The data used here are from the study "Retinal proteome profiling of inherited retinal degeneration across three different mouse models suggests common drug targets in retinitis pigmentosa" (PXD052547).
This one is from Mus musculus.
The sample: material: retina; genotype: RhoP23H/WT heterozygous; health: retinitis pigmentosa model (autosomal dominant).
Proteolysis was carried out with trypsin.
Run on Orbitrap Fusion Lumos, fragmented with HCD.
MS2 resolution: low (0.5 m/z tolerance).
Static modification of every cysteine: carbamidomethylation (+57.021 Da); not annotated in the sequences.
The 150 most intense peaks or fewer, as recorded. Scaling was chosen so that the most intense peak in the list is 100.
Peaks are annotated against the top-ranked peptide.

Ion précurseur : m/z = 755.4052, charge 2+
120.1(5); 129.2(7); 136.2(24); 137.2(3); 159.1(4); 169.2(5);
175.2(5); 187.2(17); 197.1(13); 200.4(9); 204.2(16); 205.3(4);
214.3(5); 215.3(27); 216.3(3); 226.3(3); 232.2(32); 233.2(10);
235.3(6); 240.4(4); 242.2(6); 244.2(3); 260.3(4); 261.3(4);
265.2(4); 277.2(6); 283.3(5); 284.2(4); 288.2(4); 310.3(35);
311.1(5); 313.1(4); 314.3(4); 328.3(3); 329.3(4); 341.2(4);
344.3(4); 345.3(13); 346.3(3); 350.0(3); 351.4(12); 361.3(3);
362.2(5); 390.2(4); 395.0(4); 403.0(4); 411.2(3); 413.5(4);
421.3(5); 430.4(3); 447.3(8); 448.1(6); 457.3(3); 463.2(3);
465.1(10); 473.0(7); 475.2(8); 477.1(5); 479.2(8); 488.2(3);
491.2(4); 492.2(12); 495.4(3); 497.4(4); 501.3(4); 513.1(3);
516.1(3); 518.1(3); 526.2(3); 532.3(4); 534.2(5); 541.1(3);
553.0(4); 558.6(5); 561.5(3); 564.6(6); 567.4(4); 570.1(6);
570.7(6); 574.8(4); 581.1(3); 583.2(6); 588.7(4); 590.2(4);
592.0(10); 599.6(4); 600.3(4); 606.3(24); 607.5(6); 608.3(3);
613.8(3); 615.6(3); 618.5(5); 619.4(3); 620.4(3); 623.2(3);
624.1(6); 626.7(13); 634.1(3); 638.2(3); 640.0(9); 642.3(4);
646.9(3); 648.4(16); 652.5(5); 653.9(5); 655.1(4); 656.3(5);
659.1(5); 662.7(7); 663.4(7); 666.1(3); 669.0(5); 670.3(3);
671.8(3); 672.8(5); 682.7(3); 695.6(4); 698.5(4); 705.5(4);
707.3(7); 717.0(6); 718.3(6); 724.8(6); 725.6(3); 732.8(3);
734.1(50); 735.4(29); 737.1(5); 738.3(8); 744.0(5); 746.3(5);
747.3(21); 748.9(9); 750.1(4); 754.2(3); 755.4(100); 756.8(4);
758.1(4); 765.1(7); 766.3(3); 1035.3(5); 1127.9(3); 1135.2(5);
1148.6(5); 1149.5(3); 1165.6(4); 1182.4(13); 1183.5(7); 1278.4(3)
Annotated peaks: y1+ (175.2); y2+ (232.2); y3+ (345.3); y5+ (606.3); y6+ (735.4); y9++ (592.0); y10++ (648.4); b2+ (215.3); b2-H2O+ (197.1); b3-H2O+ (310.3); b4-H2O+ (457.3); b9-NH3+ (1148.6); a2+ (187.2); a4+ (447.3); precursor-H2O++ (746.3); precursor-NH3++ (747.3); Imm-F (120.1); y5+ isotope (607.5); b9-NH3+ isotope (1149.5)
Best candidate: ITIFEK[Carbamyl]ENFIGR
Match confidence: 90%
Modified residues: carbamylation on K6 | Chemical formula: C69H108N18O20 | Mass error: -1.9 ppm | Matched intensity: 26% | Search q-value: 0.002 | Neutral mass: 1508.796 Da | Residues the ladder does not order: I1-T2, F4-K6, N8-F9